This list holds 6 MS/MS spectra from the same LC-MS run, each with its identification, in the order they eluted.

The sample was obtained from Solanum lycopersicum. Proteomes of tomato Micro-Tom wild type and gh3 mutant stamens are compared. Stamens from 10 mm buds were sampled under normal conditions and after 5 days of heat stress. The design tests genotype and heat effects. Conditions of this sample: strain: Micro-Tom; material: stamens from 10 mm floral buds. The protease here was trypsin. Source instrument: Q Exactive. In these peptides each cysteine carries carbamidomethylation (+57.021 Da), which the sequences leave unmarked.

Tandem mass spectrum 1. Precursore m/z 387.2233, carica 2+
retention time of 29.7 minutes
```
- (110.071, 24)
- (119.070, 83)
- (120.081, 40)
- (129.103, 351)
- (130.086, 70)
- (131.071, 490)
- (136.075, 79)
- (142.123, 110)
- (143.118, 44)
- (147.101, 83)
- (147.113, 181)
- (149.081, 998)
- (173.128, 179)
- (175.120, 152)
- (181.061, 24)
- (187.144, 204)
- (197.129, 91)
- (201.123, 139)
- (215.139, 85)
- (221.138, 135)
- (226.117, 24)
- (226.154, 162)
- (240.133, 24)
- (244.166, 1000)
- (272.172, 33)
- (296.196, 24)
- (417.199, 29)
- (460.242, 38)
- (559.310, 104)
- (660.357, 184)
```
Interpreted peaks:
- 129.103: y1-H2O+
- 130.086: y1-NH3+
- 147.113: y1+
- 187.144: a2+
- 197.129: b2-H2O+
- 215.139: b2+
- 226.154: y2-H2O+
- 244.166: y2+
- 296.196: b3-H2O+
- 417.199: int TVTD
- 460.242: y4+
- 559.310: y5+
- 660.357: y6+
First choice: ITVTDPK [near certain]
Theoretical neutral mass: 772.4331 Da; Error: -1.3 ppm; Explained intensity: 49%; Bonds covered: 5 of 6; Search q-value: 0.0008; Protein's organism: Solanum lycopersicum

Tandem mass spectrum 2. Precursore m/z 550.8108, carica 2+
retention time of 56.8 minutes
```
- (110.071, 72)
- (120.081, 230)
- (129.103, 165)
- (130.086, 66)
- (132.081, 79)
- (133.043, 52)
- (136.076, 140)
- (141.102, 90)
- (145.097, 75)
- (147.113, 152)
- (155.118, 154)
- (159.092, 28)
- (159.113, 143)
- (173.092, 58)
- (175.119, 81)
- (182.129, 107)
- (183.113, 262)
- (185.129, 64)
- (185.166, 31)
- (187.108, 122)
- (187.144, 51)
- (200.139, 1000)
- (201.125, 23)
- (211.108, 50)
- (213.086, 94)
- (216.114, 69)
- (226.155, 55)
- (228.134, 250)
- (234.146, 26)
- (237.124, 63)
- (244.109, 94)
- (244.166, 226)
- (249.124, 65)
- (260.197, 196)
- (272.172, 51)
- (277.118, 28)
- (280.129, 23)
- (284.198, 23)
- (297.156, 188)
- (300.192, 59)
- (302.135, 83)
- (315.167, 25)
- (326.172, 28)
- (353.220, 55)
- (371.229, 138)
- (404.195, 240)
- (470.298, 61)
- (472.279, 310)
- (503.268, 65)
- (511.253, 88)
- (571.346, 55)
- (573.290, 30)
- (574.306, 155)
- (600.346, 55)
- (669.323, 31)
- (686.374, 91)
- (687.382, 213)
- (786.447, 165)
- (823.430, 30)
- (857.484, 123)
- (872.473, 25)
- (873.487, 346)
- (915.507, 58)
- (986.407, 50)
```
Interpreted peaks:
- 129.103: y1-H2O+
- 130.086: y1-NH3+
- 133.043: immonium C(cam)
- 147.113: y1+
- 159.113: int SV-CO
- 183.113: int IS-H2O
- 185.129: int IA
- 187.108: int SV
- 200.139: a2+
- 201.125: int IS
- 211.108: b2-NH3+
- 226.155: y2-H2O+
- 228.134: b2+
- 244.166: y2+
- 284.198: int VIA
- 297.156: b3-H2O+
- 300.192: int ISV
- 315.167: b3+
- 371.229: int SVIA
- 404.195: y3+
- 503.268: y4+
- 574.306: y5+
- 687.382: y6+
- 786.447: y7+
- 873.487: y8+
First choice: NISVIAVCPK [near certain]
Theoretical neutral mass: 1099.6060 Da; Error: +1.0 ppm; Explained intensity: 58%; Bonds covered: 8 of 9; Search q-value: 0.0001

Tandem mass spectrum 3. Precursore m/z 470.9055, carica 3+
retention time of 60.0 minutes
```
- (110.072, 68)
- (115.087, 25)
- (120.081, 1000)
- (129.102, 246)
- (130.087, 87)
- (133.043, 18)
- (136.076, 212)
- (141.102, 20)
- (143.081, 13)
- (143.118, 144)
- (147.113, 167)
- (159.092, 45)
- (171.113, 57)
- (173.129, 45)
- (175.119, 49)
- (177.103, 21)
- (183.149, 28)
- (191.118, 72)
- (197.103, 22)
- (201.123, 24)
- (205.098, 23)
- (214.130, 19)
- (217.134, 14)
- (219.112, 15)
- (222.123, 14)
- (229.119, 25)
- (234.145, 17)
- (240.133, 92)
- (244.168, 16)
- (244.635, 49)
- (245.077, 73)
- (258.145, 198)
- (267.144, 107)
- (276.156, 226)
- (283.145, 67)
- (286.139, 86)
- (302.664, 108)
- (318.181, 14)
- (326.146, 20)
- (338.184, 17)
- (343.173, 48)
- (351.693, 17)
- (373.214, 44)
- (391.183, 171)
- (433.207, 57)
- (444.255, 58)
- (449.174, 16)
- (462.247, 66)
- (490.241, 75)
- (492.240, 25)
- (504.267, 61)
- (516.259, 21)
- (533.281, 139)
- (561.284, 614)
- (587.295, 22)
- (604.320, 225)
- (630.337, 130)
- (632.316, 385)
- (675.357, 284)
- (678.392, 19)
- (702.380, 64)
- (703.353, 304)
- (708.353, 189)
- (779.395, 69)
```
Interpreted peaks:
- 115.087: int AA-CO
- 120.081: immonium F
- 129.102: y1-H2O+
- 130.087: y1-NH3+
- 143.081: int AA
- 143.118: int GI-CO
- 147.113: y1+
- 171.113: int GI
- 177.103: int FG-CO
- 191.118: int FA-CO
- 197.103: b2-NH3+
- 201.123: int ID-CO
- 205.098: int FG
- 214.130: b2+
- 219.112: int FA
- 229.119: int ID
- 245.077: int DE
- 258.145: y2-H2O+
- 276.156: y2+
- 286.139: int GID
- 318.181: int FGI
- 326.146: b3-NH3+
- 343.173: b3+
- 391.183: y3+
- 433.207: int FGID
- 462.247: a4+
- 490.241: b4+
- 504.267: y4+
- 533.281: a5+
- 561.284: b5+
- 604.320: a6+
- 632.316: b6+
- 675.357: a7+
- 703.353: b7+
- 708.353: y6+
- 779.395: y7+
First choice: GREFAAAFGIDEK [near certain]
Theoretical neutral mass: 1409.6939 Da; Error: +0.5 ppm; Explained intensity: 79%; Bonds covered: 10 of 12; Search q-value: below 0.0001; Protein's organism: Solanum lycopersicum

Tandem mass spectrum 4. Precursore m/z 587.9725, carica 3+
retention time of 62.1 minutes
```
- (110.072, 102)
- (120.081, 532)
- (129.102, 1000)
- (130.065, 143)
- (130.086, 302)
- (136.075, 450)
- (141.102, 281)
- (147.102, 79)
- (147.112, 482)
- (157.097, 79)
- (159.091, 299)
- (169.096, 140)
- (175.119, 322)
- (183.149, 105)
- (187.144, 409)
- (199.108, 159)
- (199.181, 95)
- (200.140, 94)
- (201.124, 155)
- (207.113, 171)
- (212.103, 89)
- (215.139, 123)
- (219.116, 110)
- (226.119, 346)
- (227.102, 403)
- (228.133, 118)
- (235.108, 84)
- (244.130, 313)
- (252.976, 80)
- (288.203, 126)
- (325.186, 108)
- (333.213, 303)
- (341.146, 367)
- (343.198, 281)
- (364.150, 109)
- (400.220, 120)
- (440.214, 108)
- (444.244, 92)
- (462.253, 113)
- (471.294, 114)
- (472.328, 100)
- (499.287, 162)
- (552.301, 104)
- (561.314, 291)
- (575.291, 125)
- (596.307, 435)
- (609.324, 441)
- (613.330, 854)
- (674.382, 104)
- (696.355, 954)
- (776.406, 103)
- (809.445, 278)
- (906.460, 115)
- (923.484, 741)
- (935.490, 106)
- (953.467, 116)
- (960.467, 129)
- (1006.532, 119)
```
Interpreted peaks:
- 120.081: immonium F
- 129.102: y1-H2O+
- 130.086: y1-NH3+
- 147.112: y1+
- 157.097: int VG
- 200.140: int NL-CO
- 201.124: int LS
- 207.113: int SF-CO
- 212.103: int NP
- 226.119: b2-H2O+
- 227.102: b2-NH3+
- 228.133: int NL
- 235.108: int SF
- 244.130: b2+
- 325.186: b3-H2O+
- 333.213: y3+
- 341.146: int NPE
- 343.198: b3+
- 364.150: int SFE
- 400.220: b4+
- 440.214: int VNPE
- 444.244: y4-H2O+
- 462.253: y4+
- 471.294: a5+
- 499.287: b5+
- 575.291: y10++
- 596.307: b6-NH3+
- 609.324: y5+
- 613.330: b6+
- 696.355: y6+
- 809.445: y7+
- 906.460: y8-NH3+
- 923.484: y8+
- 953.467: b9+
First choice: DKVGVNPENLSFESVK [near certain]
Theoretical neutral mass: 1760.8945 Da; Error: +0.7 ppm; Explained intensity: 71%; Bonds covered: 12 of 15; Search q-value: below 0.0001; Protein's organism: Solanum lycopersicum

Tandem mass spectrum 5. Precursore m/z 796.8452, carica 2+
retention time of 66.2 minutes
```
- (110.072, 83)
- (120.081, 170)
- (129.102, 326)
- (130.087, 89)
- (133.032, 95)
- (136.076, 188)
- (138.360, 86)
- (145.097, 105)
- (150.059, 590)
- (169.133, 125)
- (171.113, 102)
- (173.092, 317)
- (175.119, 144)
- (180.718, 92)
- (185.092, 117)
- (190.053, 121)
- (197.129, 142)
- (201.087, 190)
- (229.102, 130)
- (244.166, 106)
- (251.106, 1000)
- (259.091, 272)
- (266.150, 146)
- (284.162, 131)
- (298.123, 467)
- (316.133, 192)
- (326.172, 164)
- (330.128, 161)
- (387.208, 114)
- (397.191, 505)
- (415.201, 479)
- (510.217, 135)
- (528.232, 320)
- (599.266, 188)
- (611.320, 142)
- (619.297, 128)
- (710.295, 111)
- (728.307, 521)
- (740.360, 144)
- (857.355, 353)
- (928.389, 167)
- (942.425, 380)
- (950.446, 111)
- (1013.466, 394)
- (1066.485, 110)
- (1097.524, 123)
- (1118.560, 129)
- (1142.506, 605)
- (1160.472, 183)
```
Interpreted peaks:
- 145.097: int AT-CO
- 150.059: y1+
- 169.133: int VP-CO
- 173.092: int AT
- 185.092: int PS
- 197.129: int VP
- 201.087: int AE
- 229.102: b2+
- 251.106: y2+
- 259.091: int EE
- 266.150: int PSV-H2O
- 284.162: int PSV
- 298.123: b3-H2O+
- 316.133: b3+
- 326.172: int PVE
- 330.128: int AEE
- 387.208: a4+
- 397.191: b4-H2O+
- 415.201: b4+
- 528.232: int PVESD
- 599.266: int PVESDA
- 611.320: b6+
- 740.360: b7+
- 942.425: b9+
- 1013.466: b10+
- 1142.506: b11+
- 1160.472: y11-H2O+
First choice: MPSVPVESDAEEATM [near certain]
Theoretical neutral mass: 1591.6746 Da; Error: +0.8 ppm; Explained intensity: 69%; Bonds covered: 10 of 14; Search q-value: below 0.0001; Protein's organism: Solanum lycopersicum

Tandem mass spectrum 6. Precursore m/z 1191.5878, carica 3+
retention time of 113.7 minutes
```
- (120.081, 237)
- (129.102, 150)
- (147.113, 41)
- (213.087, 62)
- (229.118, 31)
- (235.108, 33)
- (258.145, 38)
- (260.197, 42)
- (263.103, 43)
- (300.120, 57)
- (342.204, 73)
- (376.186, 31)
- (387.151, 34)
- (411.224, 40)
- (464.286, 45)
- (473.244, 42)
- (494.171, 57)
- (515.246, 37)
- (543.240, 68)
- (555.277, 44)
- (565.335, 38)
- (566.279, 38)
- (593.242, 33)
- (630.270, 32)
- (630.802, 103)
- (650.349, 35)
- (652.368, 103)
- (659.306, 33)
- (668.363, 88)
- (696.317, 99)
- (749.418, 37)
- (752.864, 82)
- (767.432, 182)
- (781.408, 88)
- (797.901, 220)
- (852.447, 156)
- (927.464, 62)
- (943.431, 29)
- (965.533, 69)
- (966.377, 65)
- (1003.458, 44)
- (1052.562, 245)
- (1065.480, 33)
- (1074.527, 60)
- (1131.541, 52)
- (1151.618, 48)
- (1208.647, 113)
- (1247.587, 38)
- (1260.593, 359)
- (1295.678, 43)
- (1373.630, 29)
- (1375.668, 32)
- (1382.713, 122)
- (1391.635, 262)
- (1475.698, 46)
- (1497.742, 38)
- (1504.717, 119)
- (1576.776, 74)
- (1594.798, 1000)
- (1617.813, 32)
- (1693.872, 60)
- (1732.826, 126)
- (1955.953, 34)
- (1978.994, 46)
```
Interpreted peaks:
- 120.081: immonium F
- 129.102: y1-H2O+
- 147.113: y1+
- 213.087: int PD
- 229.118: int ID
- 235.108: int DF-CO
- 258.145: b2+
- 260.197: y2+
- 263.103: int DF
- 300.120: int PDS
- 342.204: int EIV
- 376.186: int IDF
- 387.151: int PDSS
- 411.224: int PAEI
- 464.286: y4+
- 473.244: int MLID
- 494.171: int CFGE
- 543.240: int PDSSGV
- 555.277: b5+
- 565.335: y5+
- 566.279: b10++
- 630.802: b11++
- 650.349: b6-H2O+
- 652.368: y6+
- 668.363: b6+
- 696.317: b12++
- 749.418: b7-H2O+
- 752.864: b13++
- 767.432: b7+
- 781.408: y7+
- 797.901: y16++
- 852.447: y8+
- 927.464: b8+
- 965.533: y9+
- 1052.562: y10+
- 1074.527: b9+
- 1131.541: b10+
- 1151.618: y11+
- 1208.647: y12+
- 1260.593: b11+
- 1295.678: y13+
- 1373.630: b12-H2O+
- 1382.713: y14+
- 1391.635: b12+
- 1497.742: y15+
- 1504.717: b13+
- 1576.776: y16-H2O+
- 1594.798: y16+
- 1617.813: b14+
- 1693.872: y17+
- 1732.826: b15+
- 1955.953: y19+
First choice: [Acetyl]-SKPAEIVCFGEMLIDFVPDSSGVSLAESTGFLK [near certain]
Theoretical neutral mass: 3571.7466 Da; Error: -1.4 ppm; Explained intensity: 92%; Bonds covered: 28 of 32; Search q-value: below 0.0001; Protein's organism: Solanum lycopersicum